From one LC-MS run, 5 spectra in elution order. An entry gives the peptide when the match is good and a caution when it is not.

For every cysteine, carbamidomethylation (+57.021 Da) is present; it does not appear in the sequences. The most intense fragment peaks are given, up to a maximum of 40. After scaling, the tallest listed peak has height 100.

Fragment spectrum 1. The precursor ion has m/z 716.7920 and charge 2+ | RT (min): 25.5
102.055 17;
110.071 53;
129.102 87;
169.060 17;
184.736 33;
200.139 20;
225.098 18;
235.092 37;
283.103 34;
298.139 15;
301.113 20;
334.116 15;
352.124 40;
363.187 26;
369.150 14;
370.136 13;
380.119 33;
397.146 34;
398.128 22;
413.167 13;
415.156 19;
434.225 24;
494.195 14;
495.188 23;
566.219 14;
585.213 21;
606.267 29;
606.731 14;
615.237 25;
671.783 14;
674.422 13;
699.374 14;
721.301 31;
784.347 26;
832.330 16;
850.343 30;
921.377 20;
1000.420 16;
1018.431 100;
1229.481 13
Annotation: y2 +TD 235.09; y3 +K 363.19; y4 +A 434.23; y6 +GD 606.27; y7 +N[+0.9840] 721.30; y8 +E 850.34; y9 +A 921.38; y10 +P 1018.43; b3 +EGN 301.11; b4 +N 415.16; y8-H2O 832.33; y10-H2O 1000.42; y12-NH3 1229.48; b2-H2O 169.06; b3-H2O 283.10; b4-H2O 397.15; b4-NH3 398.13; b5-H2O 494.20; b5-NH3 495.19; b6-NH3 566.22; a1 102.06; int(AK) 200.14; int(PAE) 298.14; int(PAEN[+0.9840]) 413.17; int(PAEN[+0.9840]GD) 585.21
Sequences that fit:
1. EGNNPAEN[+0.9840]GDAKTD (confidence 99%)

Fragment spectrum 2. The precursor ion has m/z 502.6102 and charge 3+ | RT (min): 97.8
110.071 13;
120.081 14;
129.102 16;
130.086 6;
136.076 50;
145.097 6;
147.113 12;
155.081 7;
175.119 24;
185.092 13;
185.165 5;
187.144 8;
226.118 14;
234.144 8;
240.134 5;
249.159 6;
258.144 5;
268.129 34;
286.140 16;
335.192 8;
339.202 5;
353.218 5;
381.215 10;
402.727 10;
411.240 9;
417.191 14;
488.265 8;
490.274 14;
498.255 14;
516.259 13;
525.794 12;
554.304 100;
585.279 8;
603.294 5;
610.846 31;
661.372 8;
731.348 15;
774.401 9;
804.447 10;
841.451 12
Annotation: y1 +R 175.12; y7²⁺ 411.24; y9²⁺ +GT 490.27; y10²⁺ +A 525.79; y11²⁺ +G 554.30; y12²⁺ +L 610.85; y13²⁺ +T 661.37; b2 +[+42.0106]-AA 185.09; b3 +T 286.14; y7-NH3 804.45; y7-NH3²⁺ 402.73; b3-H2O 268.13; b4-H2O 381.22; a3 258.14; int(PQ) 226.12
Sequences that fit:
1. [+42.0106]-AATLGAGTPPRPQAR (confidence 99%)

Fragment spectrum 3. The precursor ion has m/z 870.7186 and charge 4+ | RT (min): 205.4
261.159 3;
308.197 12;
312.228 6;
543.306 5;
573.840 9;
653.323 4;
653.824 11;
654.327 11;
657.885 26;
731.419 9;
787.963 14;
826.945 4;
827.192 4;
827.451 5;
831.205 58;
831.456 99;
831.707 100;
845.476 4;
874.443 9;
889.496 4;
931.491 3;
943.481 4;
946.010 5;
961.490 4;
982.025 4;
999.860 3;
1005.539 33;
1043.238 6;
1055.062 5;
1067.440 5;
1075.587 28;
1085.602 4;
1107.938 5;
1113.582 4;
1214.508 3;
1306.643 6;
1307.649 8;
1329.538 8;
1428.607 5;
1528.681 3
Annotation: y10²⁺ 573.84; y12²⁺ +PA 657.89; y13²⁺ +F 731.42; y14²⁺ +L 787.96; y15²⁺ +D 845.48; y17²⁺ +NS 946.01; y19²⁺ +FA 1055.06; y28³⁺ 1005.54; y29³⁺ +I 1043.24; y30³⁺ +P 1075.59; y31³⁺ +P 1107.94; y31⁴⁺ 831.21; int(PPI) 308.20; y31⁴⁺ M+1 831.46; y31⁴⁺ M+2 831.71
Sequences that fit:
1. SAPPIPSRPGPQSVFANSDLFPAPPQIPSRPVR (confidence 90%)

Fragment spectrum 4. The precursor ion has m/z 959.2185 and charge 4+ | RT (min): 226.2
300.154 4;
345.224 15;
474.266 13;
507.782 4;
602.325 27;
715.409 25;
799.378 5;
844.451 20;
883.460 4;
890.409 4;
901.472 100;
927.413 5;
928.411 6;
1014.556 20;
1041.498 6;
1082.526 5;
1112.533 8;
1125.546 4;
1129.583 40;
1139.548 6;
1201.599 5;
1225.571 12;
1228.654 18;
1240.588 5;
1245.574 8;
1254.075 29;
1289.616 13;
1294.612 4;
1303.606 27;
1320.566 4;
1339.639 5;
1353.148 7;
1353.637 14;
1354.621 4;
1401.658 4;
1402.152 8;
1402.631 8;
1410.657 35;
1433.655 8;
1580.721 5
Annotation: y3 +GLR 345.22; y4 +E 474.27; y5 +Q 602.33; y6 +L 715.41; y7 +E 844.45; y8 +G 901.47; y9 +I 1014.56; y9²⁺ 507.78; y10 +D 1129.58; y11 +V 1228.65; b8 927.41; b11 +YET 1320.57; b12 +L 1433.66; b13 +F 1580.72; b15²⁺ +QA 890.41; b18²⁺ +LDR 1082.53; b19²⁺ +N 1139.55; b21²⁺ +GD 1225.57; b22²⁺ +G 1254.08; b23²⁺ +V 1303.61; b24²⁺ +V 1353.15; b25²⁺ +D 1410.66; y8-H2O 883.46; b23-H2O²⁺ 1294.61; b25-H2O²⁺ 1401.66; b25-NH3²⁺ 1402.15; int(ALD) 300.15
Sequences that fit:
1. Q[+0.9840]DAEQPTRYETLFQALDRNGDGVVDIGELQEGLR (confidence 75%)
2. QDAEQ[+0.9840]PTRYETLFQALDRNGDGVVDIGELQEGLR (confidence 25%)
The doubt is over which residue is modified.

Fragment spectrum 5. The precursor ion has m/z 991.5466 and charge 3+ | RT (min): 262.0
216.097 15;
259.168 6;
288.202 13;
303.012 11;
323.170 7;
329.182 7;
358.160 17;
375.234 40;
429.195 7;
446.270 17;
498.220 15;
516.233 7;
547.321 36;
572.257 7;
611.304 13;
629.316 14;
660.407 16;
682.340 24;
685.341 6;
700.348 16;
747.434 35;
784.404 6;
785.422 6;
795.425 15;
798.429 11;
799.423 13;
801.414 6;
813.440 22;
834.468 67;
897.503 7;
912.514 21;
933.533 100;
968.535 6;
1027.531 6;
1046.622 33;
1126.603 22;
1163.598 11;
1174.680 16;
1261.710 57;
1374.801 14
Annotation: y2 +LR 288.20; y3 +S 375.23; y4 +A 446.27; y5 +T 547.32; y6 +I 660.41; y7 +S 747.43; y8 +S 834.47; y9 +V 933.53; y10 +I 1046.62; y11 +Q 1174.68; int(TN) 216.10; int(TNL) 329.18
Sequences that fit:
1. [+42.0106]-DIERPTYTNLNRLIGQIVSSITASLR (confidence 90%)

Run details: In terms of species, the sample is from Homo sapiens. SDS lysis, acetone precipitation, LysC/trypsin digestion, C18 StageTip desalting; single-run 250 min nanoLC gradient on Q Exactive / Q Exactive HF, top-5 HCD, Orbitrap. Sample conditions: material: high-grade serous ovarian tumour tissue; clinical group: high-grade serous ovarian cancer. Ion dissociation was performed by HCD.